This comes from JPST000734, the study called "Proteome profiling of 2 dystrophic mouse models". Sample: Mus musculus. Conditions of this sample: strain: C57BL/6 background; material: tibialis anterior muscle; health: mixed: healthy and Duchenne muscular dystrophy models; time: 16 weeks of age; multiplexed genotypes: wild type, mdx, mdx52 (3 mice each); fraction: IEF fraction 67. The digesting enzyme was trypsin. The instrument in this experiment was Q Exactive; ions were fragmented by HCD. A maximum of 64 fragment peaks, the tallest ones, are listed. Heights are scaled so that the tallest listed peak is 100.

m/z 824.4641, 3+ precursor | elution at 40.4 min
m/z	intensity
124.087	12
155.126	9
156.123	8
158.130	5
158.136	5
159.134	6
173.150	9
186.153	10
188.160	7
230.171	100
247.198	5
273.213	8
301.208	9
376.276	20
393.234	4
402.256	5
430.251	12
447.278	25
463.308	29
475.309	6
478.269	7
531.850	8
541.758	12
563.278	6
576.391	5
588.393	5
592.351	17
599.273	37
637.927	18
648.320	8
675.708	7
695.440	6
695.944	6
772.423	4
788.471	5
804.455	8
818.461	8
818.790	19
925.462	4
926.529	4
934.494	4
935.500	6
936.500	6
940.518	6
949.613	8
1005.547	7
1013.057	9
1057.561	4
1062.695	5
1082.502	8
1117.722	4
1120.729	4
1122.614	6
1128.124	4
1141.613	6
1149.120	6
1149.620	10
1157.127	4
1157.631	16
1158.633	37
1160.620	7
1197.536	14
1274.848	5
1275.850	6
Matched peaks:
376.28	y1 +K[TMT6plex]
463.31	y2 +S
592.35	y3 +E
949.61	y4 +K[TMT6plex]
475.31	y4++
1062.70	y5 +L
531.85	y5++
588.39	y6++ +L
1274.85	y7 +V
637.93	y7++
695.44	y8++ +D
301.21	b1 +[TMT6plex]-A
430.25	b2 +E
648.32	b3 +W[Dioxidation]
1082.50	b6 +YRD
541.76	b6++
1197.54	b7 +D
599.27	b7++
940.52	b11++
1013.06	y12-NH3++
273.21	a1
402.26	a2
818.46	precursor-H2O+++
818.79	precursor-NH3+++
230.17	cleaved tag
695.94	y8++ 13C
1275.85	y7 13C
Best candidate: [TMT6plex]-AEW[Dioxidation]YRDDVLLK[TMT6plex]ESK[TMT6plex] - 0.90
Modified residues: a TMT 6/10/11-plex tag on the N-terminus, dioxidation on W3, a TMT 6/10/11-plex tag on K11 and a TMT 6/10/11-plex tag on K14
Chemical formula: C103[13C]12H182N23[15N]3O33
Calculated mass: 2470.3676 Da
Intensity explained: 58%
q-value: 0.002
Source protein: Myomesin 2 (Myom2, Q14BI5)